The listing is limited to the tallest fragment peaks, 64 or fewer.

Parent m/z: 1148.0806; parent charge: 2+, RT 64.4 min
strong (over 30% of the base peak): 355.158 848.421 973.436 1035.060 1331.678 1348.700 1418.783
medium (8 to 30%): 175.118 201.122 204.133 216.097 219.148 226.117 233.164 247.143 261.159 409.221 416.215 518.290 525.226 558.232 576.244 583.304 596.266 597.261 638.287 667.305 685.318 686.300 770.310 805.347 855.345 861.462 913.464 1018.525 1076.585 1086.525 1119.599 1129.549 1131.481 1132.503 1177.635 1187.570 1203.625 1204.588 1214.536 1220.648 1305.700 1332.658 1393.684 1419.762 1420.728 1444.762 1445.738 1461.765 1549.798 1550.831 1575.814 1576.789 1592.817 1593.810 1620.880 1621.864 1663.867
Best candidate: EVSTNTAMIQTSK[Carbamyl]TEITELR
Reliability: speculative, 30%
Measured neutral mass: 2294.147 Da
Fragment assignments: 1348.70 y11; 1331.68 y11-NH3; 1220.65 y10; 1461.77 y12; 518.29 y4; 1593.81 y13 13C; 1592.82 y13; 175.12 y1; 1663.87 y14; 861.46 y7; 1119.60 y9; 1203.63 y10-NH3; 685.32 b7-H2O; 1575.81 y13-NH3; 1444.76 y12-NH3; 201.12 a2; 686.30 b7-NH3

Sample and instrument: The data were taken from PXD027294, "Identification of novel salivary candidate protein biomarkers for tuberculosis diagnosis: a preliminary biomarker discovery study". The sample analysed here came from Homo sapiens. Saliva from people presenting with symptoms suggestive of tuberculosis was profiled by label-free shotgun proteomics to find candidate diagnostic protein biomarkers. Eleven confirmed TB cases were age-matched with eleven patients with other respiratory diseases, and pooled TB and non-TB samples were also run. The sample: material: saliva. Proteins were proteolysed with trypsin. How were the spectra acquired? On Q Exactive, using HCD.